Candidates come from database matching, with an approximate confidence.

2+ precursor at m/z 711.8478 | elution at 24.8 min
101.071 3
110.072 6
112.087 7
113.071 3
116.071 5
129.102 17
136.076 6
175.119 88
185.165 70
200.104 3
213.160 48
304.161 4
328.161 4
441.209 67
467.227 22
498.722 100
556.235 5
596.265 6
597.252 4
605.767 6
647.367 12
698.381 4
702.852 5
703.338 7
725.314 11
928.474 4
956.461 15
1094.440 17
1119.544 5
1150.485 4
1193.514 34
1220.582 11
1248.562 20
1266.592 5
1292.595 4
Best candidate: LVVDDREEYER
P(correct): 99%
Other possibilities: none close
Chemical formula: C60H95N17O23
Calculated mass: 1421.6787 Da
Explained intensity: 90%
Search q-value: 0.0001
Order taken from the database: L1-V2
Interpreted peaks: 498.722 is y7++; 175.119 is y1+; 185.165 is a2+; 441.209 is y6++; 213.160 is b2+; 1193.514 is y9-NH3+; 467.227 is y3+; 1248.562 is b10+; 1094.440 is y8-NH3+; 956.461 is b8+; 1220.582 is a10+; 725.314 is y5+; 703.338 is precursor-NH3++; 112.087 is R-NH3 immonium; 596.265 is y4+; 136.076 is Y immonium; 605.767 is y9++; 1119.544 is b9+; 702.852 is precursor-H2O++; 556.235 is y8++; 597.252 is y9-NH3++; 1292.595 is y10-NH3+; 928.474 is a8+; 698.381 is b6+; 304.161 is y2+

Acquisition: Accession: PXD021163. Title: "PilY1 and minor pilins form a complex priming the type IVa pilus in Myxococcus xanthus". The analysed material came from Myxococcus xanthus DK 1622. Proteolytic enzyme: trypsin. Note that the instrument was Q Exactive.